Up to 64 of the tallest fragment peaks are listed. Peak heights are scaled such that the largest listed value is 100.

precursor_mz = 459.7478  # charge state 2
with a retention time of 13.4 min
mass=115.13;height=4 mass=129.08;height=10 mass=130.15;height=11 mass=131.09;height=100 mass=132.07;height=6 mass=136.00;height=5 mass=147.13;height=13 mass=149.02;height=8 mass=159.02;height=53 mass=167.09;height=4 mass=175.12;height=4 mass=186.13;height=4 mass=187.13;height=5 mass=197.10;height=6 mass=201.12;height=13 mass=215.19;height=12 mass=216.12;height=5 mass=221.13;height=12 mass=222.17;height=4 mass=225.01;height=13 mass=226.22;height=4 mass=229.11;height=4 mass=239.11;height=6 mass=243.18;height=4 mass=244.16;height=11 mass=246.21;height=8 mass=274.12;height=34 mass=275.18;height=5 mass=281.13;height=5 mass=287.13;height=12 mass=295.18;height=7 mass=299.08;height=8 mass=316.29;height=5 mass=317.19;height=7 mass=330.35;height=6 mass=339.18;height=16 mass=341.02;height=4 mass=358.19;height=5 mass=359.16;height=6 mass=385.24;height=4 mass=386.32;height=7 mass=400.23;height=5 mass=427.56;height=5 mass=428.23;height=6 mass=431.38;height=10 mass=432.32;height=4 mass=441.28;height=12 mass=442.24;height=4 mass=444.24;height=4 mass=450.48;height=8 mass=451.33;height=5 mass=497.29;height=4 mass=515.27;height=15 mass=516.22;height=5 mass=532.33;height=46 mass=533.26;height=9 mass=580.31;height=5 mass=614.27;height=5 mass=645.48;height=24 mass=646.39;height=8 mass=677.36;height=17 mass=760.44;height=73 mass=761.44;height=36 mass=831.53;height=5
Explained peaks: 147.13 -> y1, 246.21 -> y2, 317.19 -> y3, 431.38 -> y4, 532.33 -> y5, 645.48 -> y6, 760.44 -> y7, 831.53 -> y8, 159.02 -> b2, 274.12 -> b3, 129.08 -> y1-H2O, 130.15 -> y1-NH3, 515.27 -> y5-NH3, 131.09 -> a2, 516.22 -> y5-NH3+i, 533.26 -> y5+i, 646.39 -> y6+i, 761.44 -> y7+i
Assignment: SADITNAVK
Assignment confidence: 0.99
Runners-up: none
Formula: C38H67N11O15
Monoisotopic mass: 917.4818 Da
Precursor error: -0.8 ppm
Bonds covered: 8 of 8
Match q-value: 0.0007
Protein's organism: Ruminiclostridium cellulolyticum

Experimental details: Sample details: organism: Ruminiclostridium cellulolyticum + Desulfovibrio vulgaris + Methanospirillum hungatei + Methanosaeta concilii; strain: H10 + Hildenborough + JF-1 + GP6; material: cells (quad-culture cell pellet); medium: modified VM medium with 10 g/L cellulose. Proteolysis was carried out with trypsin. The instrument in this experiment was LTQ Orbitrap Elite; ions were fragmented by HCD. Fragment masses are of low resolution, good to about 0.5 m/z.